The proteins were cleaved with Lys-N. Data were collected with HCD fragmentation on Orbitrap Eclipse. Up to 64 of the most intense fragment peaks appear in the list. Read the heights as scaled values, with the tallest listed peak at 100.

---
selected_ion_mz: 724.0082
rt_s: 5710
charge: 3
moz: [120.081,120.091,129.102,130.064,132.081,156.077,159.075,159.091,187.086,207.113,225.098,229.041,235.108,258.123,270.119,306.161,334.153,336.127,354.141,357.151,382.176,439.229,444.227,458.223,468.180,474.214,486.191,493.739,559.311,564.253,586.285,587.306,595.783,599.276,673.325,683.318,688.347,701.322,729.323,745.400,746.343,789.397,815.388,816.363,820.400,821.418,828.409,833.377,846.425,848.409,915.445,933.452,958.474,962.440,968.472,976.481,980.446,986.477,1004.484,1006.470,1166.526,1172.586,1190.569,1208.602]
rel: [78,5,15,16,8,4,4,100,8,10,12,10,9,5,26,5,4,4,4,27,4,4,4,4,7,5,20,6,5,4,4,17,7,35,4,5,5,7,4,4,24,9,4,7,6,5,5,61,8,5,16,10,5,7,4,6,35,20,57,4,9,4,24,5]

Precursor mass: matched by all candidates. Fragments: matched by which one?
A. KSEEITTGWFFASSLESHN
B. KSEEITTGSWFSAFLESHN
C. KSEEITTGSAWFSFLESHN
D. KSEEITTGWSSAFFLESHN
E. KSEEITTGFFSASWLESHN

C, namely KSEEITTGSAWFSFLESHN. Matching b and y ions: 9 for A, 11 for B, 17 for C, 10 for D and 9 for E.

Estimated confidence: almost certain, 99%
What each peak is: 120.081 -> imm(F), 159.075 -> internal-TG, 159.091 -> imm(W), 207.113 -> internal-FS-CO, 225.098 -> internal-SH, 235.108 -> internal-FS, 258.123 -> internal-AW, 270.119 -> y2+, 306.161 -> internal-WF-CO, 334.153 -> internal-WF, 336.127 -> internal-ESH-H2O, 354.141 -> internal-ESH, 357.151 -> y3+, 382.176 -> internal-FSF, 458.223 -> b9-H2O++, 468.180 -> y4-H2O+, 474.214 -> b4+, 486.191 -> y4+, 493.739 -> b10-H2O++, 559.311 -> a5+, 587.306 -> b5+, 595.783 -> b11++, 599.276 -> y5+, 688.347 -> b6+, 729.323 -> y6-NH3+, 746.343 -> y6+, 789.397 -> b7+, 816.363 -> y7-NH3+, 828.409 -> b8-H2O+, 833.377 -> y7+, 846.425 -> b8+, 915.445 -> b9-H2O+, 933.452 -> b9+, 962.440 -> y8-H2O+, 980.446 -> y8+, 986.477 -> b10-H2O+, 1004.484 -> b10+, 1166.526 -> y9+, 1190.569 -> b11+